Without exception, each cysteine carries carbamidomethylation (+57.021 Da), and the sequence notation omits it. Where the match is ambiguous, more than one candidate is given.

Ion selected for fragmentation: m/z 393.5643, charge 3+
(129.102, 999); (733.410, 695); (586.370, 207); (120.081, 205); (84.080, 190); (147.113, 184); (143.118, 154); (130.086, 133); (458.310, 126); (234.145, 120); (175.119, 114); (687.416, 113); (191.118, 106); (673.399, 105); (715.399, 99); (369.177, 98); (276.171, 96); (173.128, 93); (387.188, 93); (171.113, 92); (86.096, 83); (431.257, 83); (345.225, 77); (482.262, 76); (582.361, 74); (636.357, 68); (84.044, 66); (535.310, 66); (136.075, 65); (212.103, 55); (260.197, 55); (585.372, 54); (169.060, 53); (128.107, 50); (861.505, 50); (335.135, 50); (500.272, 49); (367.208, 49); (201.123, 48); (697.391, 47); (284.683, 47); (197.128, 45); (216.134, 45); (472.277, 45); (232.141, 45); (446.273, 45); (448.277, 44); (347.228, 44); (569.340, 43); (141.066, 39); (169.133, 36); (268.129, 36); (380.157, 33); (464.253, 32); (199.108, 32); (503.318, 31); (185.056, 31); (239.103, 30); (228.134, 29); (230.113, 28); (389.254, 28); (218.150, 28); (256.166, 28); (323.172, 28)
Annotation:
* 147.113 = y1+ +K
* 234.145 = y2+ +S
* 347.228 = y3+ +I
* 448.277 = y4+ +T
* 535.310 = y5+ +S
* 636.357 = y6+ +T
* 733.410 = y7+ +P
* 367.208 = y7++
* 861.505 = y8+ +K
* 431.257 = y8++
* 171.113 = b2+ +VA
* 446.273 = b4+ +FK
* 129.102 = y1-H2O+
* 130.086 = y1-NH3+
* 216.134 = y2-H2O+
* 715.399 = y7-H2O+
* 143.118 = a2+
* 387.188 = int(PTST)
* 500.272 = int(PTSTI)
* 84.080 = Imm-K-NH3
* 86.096 = Imm-L/I
* 120.081 = Imm-F
Putative peptide: VAFKPTSTISK 0.99
Modifications: none
Chemical formula: C54H91N13O16
Calculated monoisotopic mass: 1177.6707 Da
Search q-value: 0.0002
Protein match: Chorismate synthase (KIW84_064972, A0A9D5A8Z2)
Species: Pisum sativum

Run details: The material is from Lathyrus oleraceus. Sample conditions: material: chloroplast membrane fraction; extract: sucrose gradient membrane fraction, in-gel tryptic digest. The sample was digested using trypsin. Recorded on Orbitrap Eclipse.